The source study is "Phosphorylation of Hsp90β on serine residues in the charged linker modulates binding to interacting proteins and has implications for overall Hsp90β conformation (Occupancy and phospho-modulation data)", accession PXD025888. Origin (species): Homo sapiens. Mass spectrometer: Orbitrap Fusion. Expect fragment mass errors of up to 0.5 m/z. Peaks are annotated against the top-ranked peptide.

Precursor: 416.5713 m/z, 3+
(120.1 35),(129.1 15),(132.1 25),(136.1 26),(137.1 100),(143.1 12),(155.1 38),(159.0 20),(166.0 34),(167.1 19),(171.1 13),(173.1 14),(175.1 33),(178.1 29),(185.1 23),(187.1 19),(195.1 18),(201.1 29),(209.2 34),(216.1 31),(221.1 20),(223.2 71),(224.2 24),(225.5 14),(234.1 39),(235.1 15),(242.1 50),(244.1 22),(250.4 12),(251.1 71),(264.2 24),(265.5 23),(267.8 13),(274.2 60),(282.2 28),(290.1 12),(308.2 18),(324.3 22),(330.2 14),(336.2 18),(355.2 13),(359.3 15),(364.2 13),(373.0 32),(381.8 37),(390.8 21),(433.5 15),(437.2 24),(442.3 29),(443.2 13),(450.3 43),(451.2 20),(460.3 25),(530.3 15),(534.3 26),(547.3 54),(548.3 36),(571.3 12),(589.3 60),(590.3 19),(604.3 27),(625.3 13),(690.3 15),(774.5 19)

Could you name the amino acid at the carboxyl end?
Residue: lysine (K).

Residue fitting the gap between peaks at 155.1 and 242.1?
A gap of 87.0 fits serine (S), residue mass 87.0.

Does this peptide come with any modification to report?
The answer is yes: a heavy SILAC label on K11.

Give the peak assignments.
155.1 [y_1], 242.1 [y_2], 355.2 [y_3], 178.1 [y_3++], 442.3 [y_4], 589.3 [y_5], 251.1 [b_2], 364.2 [b_3], 330.2 [b_6++], 547.3 [b_10++], 137.1 [y_1-H2O], 223.2 [a_2], 120.1 [immonium F], 590.3 [y_5 isotope]

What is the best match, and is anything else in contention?
1. LHLGHTFSLSK[Label:13C(6)15N(2)] (0.99)

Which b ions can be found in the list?
b2, b3, b6 and b10.